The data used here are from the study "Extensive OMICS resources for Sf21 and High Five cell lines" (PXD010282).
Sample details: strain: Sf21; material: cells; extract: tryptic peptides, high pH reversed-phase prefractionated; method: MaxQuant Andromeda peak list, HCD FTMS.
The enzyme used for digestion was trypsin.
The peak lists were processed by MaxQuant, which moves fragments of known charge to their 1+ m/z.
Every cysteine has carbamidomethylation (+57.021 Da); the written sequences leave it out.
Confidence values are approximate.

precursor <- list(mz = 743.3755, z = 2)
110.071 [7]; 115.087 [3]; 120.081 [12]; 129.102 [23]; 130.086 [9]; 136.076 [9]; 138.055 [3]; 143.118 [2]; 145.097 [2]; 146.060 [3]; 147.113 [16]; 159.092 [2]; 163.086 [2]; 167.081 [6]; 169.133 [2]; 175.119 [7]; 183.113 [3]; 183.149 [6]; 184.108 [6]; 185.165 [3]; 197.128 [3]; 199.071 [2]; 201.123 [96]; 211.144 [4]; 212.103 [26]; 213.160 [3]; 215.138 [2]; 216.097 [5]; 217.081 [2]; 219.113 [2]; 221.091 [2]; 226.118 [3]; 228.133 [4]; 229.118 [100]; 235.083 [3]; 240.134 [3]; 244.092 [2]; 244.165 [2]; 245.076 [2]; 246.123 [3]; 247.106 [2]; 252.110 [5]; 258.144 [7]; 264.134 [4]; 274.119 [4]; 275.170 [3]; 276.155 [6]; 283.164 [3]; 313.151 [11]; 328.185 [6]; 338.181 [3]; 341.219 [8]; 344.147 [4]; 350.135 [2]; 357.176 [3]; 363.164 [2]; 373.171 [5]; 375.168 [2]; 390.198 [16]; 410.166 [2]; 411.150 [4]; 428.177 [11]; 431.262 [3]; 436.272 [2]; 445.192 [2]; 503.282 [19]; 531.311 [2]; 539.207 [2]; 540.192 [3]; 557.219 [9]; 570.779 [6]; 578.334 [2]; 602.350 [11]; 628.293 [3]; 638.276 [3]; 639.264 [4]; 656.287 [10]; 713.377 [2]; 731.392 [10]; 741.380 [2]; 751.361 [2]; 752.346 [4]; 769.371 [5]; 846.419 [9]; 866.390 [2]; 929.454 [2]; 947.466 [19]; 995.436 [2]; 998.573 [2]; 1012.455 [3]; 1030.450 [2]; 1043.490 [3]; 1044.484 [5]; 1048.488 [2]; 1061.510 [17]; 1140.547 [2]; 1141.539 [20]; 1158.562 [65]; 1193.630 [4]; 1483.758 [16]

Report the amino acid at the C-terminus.
K, lysine.

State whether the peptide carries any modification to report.
No, nothing to report.

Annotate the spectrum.
- 147.113: y1 +K
- 276.155: y2 +E
- 390.198: y3 +N
- 503.282: y4 +L
- 602.350: y5 +V
- 731.392: y6 +E
- 846.419: y7 +D
- 947.466: y8 +T
- 1061.510: y9 +N
- 1158.562: y10 +P
- 229.118: b2 +DL
- 328.185: b3 +V
- 129.102: y1-H2O
- 130.086: y1-NH3
- 258.144: y2-H2O
- 373.171: y3-NH3
- 713.377: y6-H2O
- 929.454: y8-H2O
- 1043.490: y9-H2O
- 1044.484: y9-NH3
- 1140.547: y10-H2O
- 1141.539: y10-NH3
- 570.779: y10-H2O++
- 866.390: b8-H2O
- 201.123: a2
- 169.133: int(VP-CO)
- 184.108: int(PN-CO)
- 185.165: int(LV-CO)
- 197.128: int(VP)
- 199.071: int(TD-H2O)
- 212.103: int(PN)
- 213.160: int(LV)
- 216.097: int(NT)
- 217.081: int(TD)
- 228.133: int(LN)
- 244.092: int(NE)
- 245.076: int(DE)
- 313.151: int(PNT)
- 344.147: int(DEV)
- 357.176: int(LNE)
- 428.177: int(PNTD)
- 445.192: int(TDEV)
- 557.219: int(PNTDE)
- 656.287: int(PNTDEV)

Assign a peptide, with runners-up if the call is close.
- DLVPNTDEVLNEK [0.99]

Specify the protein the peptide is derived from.
Titin (LOC118268606, A0A9R0F4H9, Spodoptera frugiperda), residues 461 to 473.

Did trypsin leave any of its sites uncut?
No missed sites.